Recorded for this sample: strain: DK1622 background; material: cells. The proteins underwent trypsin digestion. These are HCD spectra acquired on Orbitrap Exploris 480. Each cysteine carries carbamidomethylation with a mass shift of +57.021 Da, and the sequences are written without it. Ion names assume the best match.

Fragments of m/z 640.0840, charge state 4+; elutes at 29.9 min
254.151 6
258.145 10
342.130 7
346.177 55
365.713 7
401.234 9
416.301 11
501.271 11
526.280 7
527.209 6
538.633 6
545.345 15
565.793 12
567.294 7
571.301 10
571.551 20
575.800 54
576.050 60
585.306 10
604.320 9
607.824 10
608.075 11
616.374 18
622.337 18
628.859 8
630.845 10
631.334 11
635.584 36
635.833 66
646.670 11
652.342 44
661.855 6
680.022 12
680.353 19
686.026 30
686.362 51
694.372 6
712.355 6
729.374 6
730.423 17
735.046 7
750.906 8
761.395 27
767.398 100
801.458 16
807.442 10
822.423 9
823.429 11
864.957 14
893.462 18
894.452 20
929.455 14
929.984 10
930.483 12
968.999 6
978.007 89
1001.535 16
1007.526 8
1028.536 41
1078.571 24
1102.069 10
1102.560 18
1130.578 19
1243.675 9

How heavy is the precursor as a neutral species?
2556.307 Da = 4 × (m/z − 1.00728).

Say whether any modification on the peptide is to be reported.
Nope.

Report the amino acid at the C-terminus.
R, that is, arginine.

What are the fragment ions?
- y3, 416.30
- y4, 545.35
- y5, 616.37
- y6, 730.42
- y6++, 365.71
- y7, 801.46
- y7++, 401.23
- y9, 1001.54
- y9++, 501.27
- y10, 1130.58
- y10++, 565.79
- y11, 1243.68
- y11++, 622.34
- y13++, 750.91
- y14++, 807.44
- y14+++, 538.63
- y15++, 864.96
- y17++, 978.01
- y17+++, 652.34
- y18++, 1028.54
- y18+++, 686.03
- y19++, 1102.07
- y19+++, 735.05
- y20+++, 767.40
- y20++++, 575.80
- y21++++, 607.82
- b2, 258.15
- y17-H2O++, 969.00
- b5-H2O, 585.31
- precursor-H2O++++, 635.58
- precursor-NH3++++, 635.83
- internal PED, 342.13
- internal PFT, 346.18
- internal PEDLEK, 712.36
- y20++++ M+1, 576.05
- y21++++ M+1, 608.08
- y18+++ M+1, 686.36

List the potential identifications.
EKPFTPEDLEKIEAEANAELKR - 0.99